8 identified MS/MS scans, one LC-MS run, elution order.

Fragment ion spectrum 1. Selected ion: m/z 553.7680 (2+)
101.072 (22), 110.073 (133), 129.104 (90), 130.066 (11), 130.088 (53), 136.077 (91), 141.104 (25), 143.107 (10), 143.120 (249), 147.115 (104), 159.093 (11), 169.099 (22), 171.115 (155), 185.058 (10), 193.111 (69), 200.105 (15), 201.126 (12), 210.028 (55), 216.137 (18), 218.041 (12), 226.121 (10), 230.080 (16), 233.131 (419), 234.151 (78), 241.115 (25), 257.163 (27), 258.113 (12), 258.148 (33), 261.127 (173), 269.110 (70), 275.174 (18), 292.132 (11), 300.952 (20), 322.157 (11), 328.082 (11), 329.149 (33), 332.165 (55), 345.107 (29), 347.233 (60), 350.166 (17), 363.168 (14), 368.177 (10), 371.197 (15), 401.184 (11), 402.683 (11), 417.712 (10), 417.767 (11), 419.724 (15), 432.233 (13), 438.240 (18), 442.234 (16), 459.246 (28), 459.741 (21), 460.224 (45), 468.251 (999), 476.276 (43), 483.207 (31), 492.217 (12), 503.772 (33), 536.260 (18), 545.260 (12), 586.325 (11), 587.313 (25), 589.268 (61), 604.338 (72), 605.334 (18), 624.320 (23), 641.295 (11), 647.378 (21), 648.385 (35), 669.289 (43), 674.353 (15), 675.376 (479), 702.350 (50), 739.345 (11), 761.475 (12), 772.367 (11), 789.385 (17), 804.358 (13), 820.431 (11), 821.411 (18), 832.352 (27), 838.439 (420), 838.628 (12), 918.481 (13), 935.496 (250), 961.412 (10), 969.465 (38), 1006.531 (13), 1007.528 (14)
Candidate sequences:
  HMVDWYQK	90%
Intensity explained: 17%
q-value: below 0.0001
Annotation: 147.115: y1, 275.174: y2, 438.240: y3, 624.320: y4, 739.345: y5, 969.465: y7, 269.110: b2, 368.177: b3, 483.207: b4, 669.289: b5, 832.352: b6, 129.104: y1-H2O, 130.088: y1-NH3, 257.163: y2-H2O, 258.148: y2-NH3, 350.166: b3-H2O, 241.115: a2, 641.295: a5, 804.358: a6, 101.072: immonium Q, 110.073: immonium H, 136.077: immonium Y, 159.093: immonium W

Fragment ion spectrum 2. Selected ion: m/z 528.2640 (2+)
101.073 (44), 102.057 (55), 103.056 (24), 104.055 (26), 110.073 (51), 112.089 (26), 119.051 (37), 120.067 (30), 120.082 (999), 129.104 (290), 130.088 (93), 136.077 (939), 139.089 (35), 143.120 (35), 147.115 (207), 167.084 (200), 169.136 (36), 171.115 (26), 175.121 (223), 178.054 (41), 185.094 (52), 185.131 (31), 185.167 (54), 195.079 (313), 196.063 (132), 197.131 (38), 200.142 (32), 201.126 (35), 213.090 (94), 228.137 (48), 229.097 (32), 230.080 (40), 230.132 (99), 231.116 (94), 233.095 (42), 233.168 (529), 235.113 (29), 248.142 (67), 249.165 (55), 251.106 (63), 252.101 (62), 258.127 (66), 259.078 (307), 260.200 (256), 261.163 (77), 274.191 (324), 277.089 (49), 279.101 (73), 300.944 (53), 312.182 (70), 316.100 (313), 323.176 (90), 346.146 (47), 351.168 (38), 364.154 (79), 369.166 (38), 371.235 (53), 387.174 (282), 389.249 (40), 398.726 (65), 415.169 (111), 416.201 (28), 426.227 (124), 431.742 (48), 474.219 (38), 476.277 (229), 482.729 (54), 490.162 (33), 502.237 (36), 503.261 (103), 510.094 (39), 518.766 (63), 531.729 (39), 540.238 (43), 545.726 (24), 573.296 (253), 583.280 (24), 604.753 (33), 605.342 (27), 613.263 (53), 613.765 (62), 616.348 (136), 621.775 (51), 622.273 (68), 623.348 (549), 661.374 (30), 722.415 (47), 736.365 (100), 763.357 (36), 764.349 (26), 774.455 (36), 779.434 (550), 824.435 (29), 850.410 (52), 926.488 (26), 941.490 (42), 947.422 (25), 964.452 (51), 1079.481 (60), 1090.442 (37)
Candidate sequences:
  EM(+15.99)GVFSELK	99%
Intensity explained: 40%
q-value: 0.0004
Annotation: 147.115: y1, 260.200: y2, 476.277: y4, 623.348: y5, 722.415: y6, 779.434: y7, 277.089: b2, 129.104: y1-H2O, 130.088: y1-NH3, 371.235: y3-H2O, 230.132: y4-NH3^2+, 605.342: y5-H2O, 213.090: b2-CH4SO, 259.078: b2-H2O, 316.100: b3-H2O, 415.169: b4-H2O, 102.057: a1, 346.146: internal-FSE-H2O, 364.154: internal-FSE, 104.055: immonium M, 120.082: immonium F

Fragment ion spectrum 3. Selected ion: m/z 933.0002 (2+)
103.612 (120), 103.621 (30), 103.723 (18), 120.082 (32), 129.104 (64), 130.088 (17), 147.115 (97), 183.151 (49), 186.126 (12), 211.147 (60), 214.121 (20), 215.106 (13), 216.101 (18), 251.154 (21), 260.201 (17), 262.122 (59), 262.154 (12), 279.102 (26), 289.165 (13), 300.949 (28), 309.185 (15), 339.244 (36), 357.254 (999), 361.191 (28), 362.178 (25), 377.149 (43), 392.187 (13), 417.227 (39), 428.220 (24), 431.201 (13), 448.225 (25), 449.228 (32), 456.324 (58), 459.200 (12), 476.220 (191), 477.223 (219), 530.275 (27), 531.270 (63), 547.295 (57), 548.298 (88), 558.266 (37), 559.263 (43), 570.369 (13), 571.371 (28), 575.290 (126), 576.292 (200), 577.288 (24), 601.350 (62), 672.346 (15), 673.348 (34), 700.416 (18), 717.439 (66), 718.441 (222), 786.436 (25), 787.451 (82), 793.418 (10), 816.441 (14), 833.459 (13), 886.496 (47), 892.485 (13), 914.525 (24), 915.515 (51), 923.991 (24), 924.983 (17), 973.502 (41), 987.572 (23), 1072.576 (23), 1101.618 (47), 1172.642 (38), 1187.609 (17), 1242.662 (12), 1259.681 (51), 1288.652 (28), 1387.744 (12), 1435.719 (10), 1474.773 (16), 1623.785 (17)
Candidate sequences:
  KISTFTDVSPEAVVESR	90%
Intensity explained: 6%
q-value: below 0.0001
Annotation: 262.154: y2, 973.502: y9, 1072.576: y10, 1187.609: y11, 1288.652: y12, 1435.719: y13, 1623.785: y15, 793.418: b7, 892.485: b8, 530.275: b10-NH3^2+, 923.991: precursor-H2O^2+, 120.082: immonium F

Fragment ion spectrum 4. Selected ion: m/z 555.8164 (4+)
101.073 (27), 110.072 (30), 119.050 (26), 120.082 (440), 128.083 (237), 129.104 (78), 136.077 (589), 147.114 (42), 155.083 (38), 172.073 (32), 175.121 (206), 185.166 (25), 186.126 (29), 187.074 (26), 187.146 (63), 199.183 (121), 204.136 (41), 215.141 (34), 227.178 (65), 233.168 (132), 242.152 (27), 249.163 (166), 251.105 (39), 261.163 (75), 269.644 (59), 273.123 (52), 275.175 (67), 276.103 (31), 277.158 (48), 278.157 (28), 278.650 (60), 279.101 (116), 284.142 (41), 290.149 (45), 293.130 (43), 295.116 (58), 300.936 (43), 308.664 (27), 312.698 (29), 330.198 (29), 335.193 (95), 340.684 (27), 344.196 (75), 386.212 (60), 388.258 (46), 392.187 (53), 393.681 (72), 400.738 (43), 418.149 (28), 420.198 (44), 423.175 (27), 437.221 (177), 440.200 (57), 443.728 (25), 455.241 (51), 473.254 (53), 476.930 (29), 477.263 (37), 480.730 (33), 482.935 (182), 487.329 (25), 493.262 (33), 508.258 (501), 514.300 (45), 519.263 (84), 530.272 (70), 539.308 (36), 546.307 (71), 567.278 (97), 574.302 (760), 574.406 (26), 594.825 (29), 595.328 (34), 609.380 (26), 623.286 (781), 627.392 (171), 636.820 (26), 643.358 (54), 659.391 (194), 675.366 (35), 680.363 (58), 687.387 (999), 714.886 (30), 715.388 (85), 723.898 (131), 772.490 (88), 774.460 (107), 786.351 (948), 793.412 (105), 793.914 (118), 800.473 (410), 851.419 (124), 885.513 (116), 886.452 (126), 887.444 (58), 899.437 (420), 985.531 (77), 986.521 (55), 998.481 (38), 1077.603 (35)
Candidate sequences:
  KLNSAIFPGSQGGPLEHVIAGK	90%
Intensity explained: 15%
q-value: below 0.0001
Annotation: 147.114: y1, 204.136: y2, 275.175: y3, 388.258: y4, 487.329: y5, 312.698: y6^2+, 1077.603: y11, 539.308: y11^2+, 675.366: y14^2+, 723.898: y15^2+, 482.935: y15^3+, 514.300: b5, 627.392: b6, 774.460: b7, 129.104: y1-H2O, 186.126: y2-H2O, 594.825: y12-NH3^2+, 714.886: y15-H2O^2+, 715.388: y15-NH3^2+, 609.380: b6-H2O, 101.073: immonium Q, 110.072: immonium H, 120.082: immonium F, 595.328: y12-NH3^2+ M+1

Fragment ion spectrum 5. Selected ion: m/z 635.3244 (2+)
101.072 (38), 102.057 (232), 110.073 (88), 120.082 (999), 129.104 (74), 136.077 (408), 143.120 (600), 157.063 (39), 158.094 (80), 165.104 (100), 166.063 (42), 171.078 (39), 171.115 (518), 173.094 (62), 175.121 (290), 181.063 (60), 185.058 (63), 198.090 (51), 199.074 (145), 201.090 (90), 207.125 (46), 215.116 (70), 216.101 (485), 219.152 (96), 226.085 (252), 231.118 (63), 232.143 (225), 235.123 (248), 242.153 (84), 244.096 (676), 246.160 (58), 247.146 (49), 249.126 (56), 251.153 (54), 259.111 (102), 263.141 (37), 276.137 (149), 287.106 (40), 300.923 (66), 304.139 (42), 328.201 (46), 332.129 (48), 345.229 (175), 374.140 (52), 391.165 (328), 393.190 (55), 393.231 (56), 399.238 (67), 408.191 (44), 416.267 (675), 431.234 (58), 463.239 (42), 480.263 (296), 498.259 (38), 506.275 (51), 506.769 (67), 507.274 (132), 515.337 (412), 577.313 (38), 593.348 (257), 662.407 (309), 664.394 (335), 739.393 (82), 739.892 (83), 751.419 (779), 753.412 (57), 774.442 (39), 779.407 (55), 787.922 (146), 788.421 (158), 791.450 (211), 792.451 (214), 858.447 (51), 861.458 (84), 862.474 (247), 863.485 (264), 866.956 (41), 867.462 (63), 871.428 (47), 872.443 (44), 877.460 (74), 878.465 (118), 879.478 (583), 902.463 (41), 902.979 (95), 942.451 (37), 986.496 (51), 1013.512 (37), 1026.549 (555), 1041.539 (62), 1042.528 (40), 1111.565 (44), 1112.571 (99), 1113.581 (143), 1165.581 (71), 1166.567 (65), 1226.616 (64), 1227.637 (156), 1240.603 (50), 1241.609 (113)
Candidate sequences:
  NEFQSALSFAR	99%
Intensity explained: 39%
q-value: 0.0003
Annotation: 175.121: y1, 246.160: y2, 393.231: y3, 480.263: y4, 593.348: y5, 751.419: y7, 879.478: y8, 1026.549: y9, 244.096: b2, 391.165: b3, 158.094: y1-NH3, 463.239: y4-NH3, 431.234: y8-H2O^2+, 226.085: b2-H2O, 374.140: b3-NH3, 216.101: a2, 101.072: immonium Q, 102.057: immonium E, 120.082: immonium F
Probably mixed in: VAASPHLNSYAEFVALGR [z=3] - 171.115: b2, 232.143: y2, 242.153: b3, 345.229: y3, 416.267: y4, 515.337: y5, 662.407: y6, 791.450: y7, 877.460: b9, 1111.565: b11, 1240.603: b12

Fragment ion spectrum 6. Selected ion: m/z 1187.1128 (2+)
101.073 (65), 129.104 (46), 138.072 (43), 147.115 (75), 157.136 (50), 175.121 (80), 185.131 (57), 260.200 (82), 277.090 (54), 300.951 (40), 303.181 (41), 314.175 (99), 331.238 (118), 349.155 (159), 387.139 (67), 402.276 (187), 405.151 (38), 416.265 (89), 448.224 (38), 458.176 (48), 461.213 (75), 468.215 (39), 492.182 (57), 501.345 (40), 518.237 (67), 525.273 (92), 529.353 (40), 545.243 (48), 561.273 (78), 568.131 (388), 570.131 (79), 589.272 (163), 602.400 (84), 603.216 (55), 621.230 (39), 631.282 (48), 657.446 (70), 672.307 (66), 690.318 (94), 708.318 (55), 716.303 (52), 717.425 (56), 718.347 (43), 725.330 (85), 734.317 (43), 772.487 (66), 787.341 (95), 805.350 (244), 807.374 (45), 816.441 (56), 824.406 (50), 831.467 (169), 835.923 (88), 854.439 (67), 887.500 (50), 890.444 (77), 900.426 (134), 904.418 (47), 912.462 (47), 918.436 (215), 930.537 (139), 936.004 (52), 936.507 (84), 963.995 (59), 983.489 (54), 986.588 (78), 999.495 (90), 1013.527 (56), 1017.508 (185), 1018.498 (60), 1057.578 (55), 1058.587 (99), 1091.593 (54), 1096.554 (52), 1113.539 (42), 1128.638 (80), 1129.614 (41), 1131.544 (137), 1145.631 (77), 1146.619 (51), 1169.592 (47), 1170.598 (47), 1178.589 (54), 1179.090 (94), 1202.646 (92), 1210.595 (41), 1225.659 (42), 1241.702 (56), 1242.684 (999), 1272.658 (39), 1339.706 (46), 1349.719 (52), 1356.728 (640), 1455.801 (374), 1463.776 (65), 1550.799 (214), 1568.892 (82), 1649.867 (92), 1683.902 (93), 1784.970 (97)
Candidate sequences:
  ALEM(+15.99)GATDIVNPSQVNDTVAAIK	99%
Intensity explained: 59%
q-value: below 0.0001
Annotation: 147.115: y1, 260.200: y2, 331.238: y3, 402.276: y4, 501.345: y5, 602.400: y6, 717.425: y7, 831.467: y8, 930.537: y9, 1145.631: y11, 1242.684: y12, 1356.728: y13, 1455.801: y14, 1568.892: y15, 1683.902: y16, 1784.970: y17, 185.131: b2, 314.175: b3, 461.213: b4, 518.237: b5, 589.272: b6, 690.318: b7, 805.350: b8, 918.436: b9, 1017.508: b10, 1131.544: b11, 129.104: y1-H2O, 1225.659: y12-NH3, 1339.706: y13-NH3, 525.273: b6-CH4SO, 672.307: b7-H2O, 787.341: b8-H2O, 854.439: b9-CH4SO, 900.426: b9-H2O, 999.495: b10-H2O, 1113.539: b11-H2O, 1210.595: b12-H2O, 157.136: a2, 890.444: a9, 277.090: internal-EM(+15.99), 405.151: internal-EM(+15.99)GA, 101.073: immonium Q
Probably mixed in: GYQVNYVSNFTDVDDKIIQR [z=2] - 175.121: y1, 303.181: y2, 349.155: b3, 416.265: y3, 448.224: b4, 529.353: y4, 657.446: y5, 725.330: b6, 824.406: b7, 887.500: y7, 1202.646: y10, 1349.719: y11, 1463.776: y12, 1550.799: y13, 1649.867: y14

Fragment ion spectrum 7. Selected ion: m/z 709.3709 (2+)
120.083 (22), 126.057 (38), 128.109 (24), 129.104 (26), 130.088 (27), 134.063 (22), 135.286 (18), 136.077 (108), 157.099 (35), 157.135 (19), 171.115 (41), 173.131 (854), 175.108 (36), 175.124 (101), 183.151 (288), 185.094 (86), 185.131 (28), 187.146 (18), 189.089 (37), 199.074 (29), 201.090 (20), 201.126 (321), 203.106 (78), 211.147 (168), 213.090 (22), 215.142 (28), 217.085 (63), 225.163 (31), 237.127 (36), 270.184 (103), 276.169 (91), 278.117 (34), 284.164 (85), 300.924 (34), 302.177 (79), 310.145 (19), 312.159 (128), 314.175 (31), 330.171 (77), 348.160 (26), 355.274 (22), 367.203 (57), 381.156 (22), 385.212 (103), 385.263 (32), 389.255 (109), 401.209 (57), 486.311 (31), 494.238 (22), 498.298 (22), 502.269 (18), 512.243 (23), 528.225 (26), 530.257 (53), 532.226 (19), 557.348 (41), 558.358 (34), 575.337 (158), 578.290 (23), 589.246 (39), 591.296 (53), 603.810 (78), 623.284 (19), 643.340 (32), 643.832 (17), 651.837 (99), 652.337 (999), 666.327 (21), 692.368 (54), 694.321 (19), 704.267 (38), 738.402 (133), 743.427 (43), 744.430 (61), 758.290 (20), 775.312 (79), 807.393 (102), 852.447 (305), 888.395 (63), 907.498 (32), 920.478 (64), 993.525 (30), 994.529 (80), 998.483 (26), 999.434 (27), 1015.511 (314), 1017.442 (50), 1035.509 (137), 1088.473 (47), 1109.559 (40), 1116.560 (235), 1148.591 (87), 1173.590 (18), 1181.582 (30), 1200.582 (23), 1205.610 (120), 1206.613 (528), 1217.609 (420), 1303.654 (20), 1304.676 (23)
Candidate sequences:
  SITTYNYWLTR	99%
Intensity explained: 39%
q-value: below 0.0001
Annotation: 175.124: y1, 276.169: y2, 389.255: y3, 575.337: y4, 738.402: y5, 852.447: y6, 1015.511: y7, 1116.560: y8, 1217.609: y9, 201.126: b2, 302.177: b3, 998.483: y7-NH3, 1200.582: y9-NH3, 284.164: b3-H2O, 385.212: b4-H2O, 173.131: a2, 136.077: immonium Y
Probably mixed in: LPPDSYWATPLR [z=2] - 211.147: b2, 385.263: y3, 486.311: y4, 557.348: y5, 743.427: y6, 993.525: y8, 1205.610: y10

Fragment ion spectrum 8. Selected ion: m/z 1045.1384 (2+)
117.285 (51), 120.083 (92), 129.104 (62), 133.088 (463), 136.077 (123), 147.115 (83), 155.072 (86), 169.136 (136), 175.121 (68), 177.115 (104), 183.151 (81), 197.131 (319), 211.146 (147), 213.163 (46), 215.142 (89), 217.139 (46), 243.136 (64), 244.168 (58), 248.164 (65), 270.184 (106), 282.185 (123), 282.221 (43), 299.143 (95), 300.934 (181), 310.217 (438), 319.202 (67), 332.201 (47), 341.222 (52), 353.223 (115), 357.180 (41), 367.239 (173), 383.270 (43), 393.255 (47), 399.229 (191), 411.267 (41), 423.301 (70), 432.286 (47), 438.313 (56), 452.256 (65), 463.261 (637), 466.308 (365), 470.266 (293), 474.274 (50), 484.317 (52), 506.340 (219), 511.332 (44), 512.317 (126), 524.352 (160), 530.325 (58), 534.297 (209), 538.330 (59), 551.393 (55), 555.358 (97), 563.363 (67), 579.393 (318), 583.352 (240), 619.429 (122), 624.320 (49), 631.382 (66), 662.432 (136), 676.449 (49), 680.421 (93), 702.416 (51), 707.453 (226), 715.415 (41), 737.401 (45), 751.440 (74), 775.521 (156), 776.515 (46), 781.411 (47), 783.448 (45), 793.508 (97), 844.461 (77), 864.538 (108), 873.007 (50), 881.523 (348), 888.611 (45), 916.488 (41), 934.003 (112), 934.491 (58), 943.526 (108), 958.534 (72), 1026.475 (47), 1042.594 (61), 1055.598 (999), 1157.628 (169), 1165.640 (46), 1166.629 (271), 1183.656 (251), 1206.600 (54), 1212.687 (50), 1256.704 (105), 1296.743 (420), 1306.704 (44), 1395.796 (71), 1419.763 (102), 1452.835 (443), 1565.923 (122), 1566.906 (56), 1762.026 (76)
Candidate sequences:
  LTIPVIGVIQPGAQAAQLATK	99%
Intensity explained: 51%
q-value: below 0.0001
Annotation: 147.115: y1, 248.164: y2, 319.202: y3, 432.286: y4, 631.382: y6, 702.416: y7, 958.534: y10, 1055.598: y11, 1183.656: y12, 1296.743: y13, 1395.796: y14, 1452.835: y15, 1565.923: y16, 783.448: y16^2+, 1762.026: y18, 881.523: y18^2+, 215.142: b2, 524.352: b5, 129.104: y1-H2O, 1165.640: y12-H2O, 1166.629: y12-NH3, 873.007: y18-NH3^2+, 197.131: b2-H2O, 310.217: b3-H2O, 506.340: b5-H2O, 619.429: b6-H2O, 676.449: b7-H2O, 775.521: b8-H2O, 888.611: b9-H2O, 183.151: internal-IP-CO, 211.146: internal-IP, 213.163: internal-VI, 270.184: internal-VIG, 341.222: internal-VIQ, 367.239: internal-PVIG, 383.270: internal-IGVI, 411.267: internal-TIPV, 423.301: internal-IPVI, 466.308: internal-PVIGV, 579.393: internal-PVIGVI

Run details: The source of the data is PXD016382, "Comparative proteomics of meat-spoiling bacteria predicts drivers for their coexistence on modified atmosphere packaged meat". Sample details: material: bacterial cells; medium: meat simulation medium; time: exponential growth phase. Proteolytic enzyme: trypsin. MS2 spectra: HCD, acquired on Q Exactive HF-X.